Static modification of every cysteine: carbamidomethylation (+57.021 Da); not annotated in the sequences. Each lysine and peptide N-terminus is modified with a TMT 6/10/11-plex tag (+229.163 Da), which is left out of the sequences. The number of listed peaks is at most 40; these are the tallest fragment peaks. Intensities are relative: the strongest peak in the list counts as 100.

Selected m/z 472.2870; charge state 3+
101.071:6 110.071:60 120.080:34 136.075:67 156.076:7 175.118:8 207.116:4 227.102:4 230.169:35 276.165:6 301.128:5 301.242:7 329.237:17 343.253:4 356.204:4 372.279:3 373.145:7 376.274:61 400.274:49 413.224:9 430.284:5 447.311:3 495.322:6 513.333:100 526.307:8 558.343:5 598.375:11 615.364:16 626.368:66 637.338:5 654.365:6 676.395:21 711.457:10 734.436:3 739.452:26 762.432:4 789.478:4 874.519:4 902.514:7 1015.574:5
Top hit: VAPELYHK (very strong)
Modified residues: only the fixed ones
Monoisotopic mass: 1413.8386 Da
Mass error: +0.4 ppm
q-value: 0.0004
Stretches of unproven order: P3-E4
Peak identities: 110.07 is Imm-H; 136.08 is Imm-Y; 227.10 is internal PE; 230.17 is tag ion; 301.13 is internal YH; 301.24 is a1; 329.24 is b1; 372.28 is a2; 376.27 is y1; 400.27 is b2; 495.32 is y2-H2O; 513.33 is y2; 598.38 is a4; 626.37 is b4; 676.40 is y3; 711.46 is a5; 739.45 is b5; 789.48 is y4; 874.52 is a6; 902.51 is b6; 1015.57 is y6

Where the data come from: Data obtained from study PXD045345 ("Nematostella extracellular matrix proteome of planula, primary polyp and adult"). Source organism: Nematostella vectensis. The proteins had been digested by trypsin. MS instrument: Q Exactive.